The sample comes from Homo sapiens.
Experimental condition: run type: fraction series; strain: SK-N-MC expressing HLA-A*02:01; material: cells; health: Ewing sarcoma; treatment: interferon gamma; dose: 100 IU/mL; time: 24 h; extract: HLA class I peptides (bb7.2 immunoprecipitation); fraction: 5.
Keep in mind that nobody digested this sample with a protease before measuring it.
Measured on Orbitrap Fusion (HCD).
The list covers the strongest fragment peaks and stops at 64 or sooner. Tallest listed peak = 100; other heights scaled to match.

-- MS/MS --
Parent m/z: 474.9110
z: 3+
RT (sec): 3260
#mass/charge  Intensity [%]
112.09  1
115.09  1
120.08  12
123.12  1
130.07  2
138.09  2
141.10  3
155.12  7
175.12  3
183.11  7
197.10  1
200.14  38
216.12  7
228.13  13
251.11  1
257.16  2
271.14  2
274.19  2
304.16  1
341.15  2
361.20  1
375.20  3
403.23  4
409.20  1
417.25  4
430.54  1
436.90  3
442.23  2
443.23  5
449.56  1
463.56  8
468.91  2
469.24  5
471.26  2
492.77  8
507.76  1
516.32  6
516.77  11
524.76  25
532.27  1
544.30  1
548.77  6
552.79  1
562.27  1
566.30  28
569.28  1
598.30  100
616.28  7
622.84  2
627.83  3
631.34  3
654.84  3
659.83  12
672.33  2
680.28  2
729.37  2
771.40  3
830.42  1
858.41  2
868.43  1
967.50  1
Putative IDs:
1. NLFGRGM[+15.9949]DIERV 99%
Modifications: oxidation on M7 | Formula: C60H99N19O19S | Error: +1.9 ppm | Intensity explained: 68% | Bonds covered: 7 of 11 | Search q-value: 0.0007
Assignments:
ion	m/z
y10++	598.30
a2	200.14
y10-CH4SO++	566.30
y9++	524.76
b2	228.13
Imm-F	120.08
y9-CH4SO++	492.77
y4	516.32
parent-NH3+++	469.24
y3	403.23
y5	631.34
y11+++	436.90
y7-CH4SO	771.40
b3	375.20
y11++	654.84
y2	274.19
parent-H2O+++	468.91
y2-NH3	257.16
y11-CH4SO++	622.84
Imm-R-NH3	112.09
internal FGR	361.20